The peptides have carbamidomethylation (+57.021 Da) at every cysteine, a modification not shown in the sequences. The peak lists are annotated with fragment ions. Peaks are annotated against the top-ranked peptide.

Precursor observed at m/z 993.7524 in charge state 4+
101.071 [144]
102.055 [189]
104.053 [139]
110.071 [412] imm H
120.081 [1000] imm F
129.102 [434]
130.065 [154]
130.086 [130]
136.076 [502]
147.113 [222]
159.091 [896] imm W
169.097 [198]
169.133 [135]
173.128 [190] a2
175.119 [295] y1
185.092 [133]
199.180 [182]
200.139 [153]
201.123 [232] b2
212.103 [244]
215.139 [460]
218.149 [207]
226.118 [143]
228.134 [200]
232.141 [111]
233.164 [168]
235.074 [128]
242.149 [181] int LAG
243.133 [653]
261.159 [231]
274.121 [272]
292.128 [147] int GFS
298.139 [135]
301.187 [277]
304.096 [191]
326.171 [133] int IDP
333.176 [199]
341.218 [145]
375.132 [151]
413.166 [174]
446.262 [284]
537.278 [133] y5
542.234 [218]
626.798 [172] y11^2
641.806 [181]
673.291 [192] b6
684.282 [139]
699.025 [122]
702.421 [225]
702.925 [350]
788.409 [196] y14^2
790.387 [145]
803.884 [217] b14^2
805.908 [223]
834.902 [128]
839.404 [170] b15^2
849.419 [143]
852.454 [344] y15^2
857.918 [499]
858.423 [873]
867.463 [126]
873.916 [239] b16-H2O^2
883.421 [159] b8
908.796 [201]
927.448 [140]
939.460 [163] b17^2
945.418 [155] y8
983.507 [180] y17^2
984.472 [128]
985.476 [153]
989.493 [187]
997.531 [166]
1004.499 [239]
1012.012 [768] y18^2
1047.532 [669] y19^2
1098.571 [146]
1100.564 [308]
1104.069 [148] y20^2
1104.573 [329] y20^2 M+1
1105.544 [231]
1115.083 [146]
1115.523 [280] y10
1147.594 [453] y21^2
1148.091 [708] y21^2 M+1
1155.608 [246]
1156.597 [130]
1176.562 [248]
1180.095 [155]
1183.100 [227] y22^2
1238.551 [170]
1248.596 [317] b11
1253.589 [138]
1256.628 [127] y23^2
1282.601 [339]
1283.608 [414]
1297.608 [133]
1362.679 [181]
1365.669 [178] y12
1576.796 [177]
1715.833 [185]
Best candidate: LSGDWNPLHIDPNFASLAGFDKPILHGLCTFGFSAR via the M+1 peak (90%)
PTMs: only the fixed ones
Elemental formula: C183H268N48O50S
Share of listed intensity explained: 40%
Backbone bonds with an ion: 19 of 35
Protein's organism: Homo sapiens
Measured neutral mass: 3970.980 Da (M+1 peak)

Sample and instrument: This one is from Homo sapiens. Proteolytic enzyme: trypsin. Precursor fragmentation: HCD.